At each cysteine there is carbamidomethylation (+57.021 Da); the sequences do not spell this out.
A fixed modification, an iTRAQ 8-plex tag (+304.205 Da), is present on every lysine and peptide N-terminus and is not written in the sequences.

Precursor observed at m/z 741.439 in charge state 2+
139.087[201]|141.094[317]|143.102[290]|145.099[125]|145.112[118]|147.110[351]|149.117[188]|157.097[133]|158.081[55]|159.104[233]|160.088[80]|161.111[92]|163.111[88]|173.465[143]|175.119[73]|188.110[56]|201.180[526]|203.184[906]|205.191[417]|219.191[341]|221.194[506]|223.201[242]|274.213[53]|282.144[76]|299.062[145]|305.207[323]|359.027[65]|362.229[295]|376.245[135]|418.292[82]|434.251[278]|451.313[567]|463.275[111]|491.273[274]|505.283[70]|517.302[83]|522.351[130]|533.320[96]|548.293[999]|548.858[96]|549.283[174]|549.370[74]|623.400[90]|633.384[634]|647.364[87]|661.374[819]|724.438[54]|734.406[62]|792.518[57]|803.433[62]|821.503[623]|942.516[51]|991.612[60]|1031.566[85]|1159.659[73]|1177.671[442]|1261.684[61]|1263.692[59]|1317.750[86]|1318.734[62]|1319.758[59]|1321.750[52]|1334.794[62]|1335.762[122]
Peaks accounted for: 305.207: whole tag, 362.229: b1, 451.313: y1, 463.275: a2, 491.273: b2, 522.351: y2, 548.293: b3, 623.400: y3, 633.384: a4, 661.374: b4, 724.438: y4, 821.503: y5, 942.516: b7-18, 991.612: y7, 1031.566: b8
Candidate: GEGIPTTAK
Confidence in the match: 0.99
Alternatives: none
Mods: only the fixed ones
Molecular formula: C51[13C]14H112N16[15N]2O20
Matched intensity: 38%
Bonds covered: 8 of 8
Precursor neutral mass: 1480.863 Da
Order not fixed by the main ion series: none

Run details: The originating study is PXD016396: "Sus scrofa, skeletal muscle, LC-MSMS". This sample is of Sus scrofa domesticus origin. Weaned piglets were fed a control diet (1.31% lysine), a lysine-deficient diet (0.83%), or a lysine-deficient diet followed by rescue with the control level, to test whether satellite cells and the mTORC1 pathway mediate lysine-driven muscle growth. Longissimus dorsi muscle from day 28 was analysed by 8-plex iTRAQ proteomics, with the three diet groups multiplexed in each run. Experimental condition: run type: fraction series; strain: Duroc x Landrace x Large White crossbred; material: longissimus dorsi skeletal muscle; multiplexed diets: control (1.31% lysine), lysine deficiency (0.83% lysine), lysine rescue, pooled reference; fraction: 10. The proteins underwent trypsin digestion. Instrument: Orbitrap Fusion, HCD.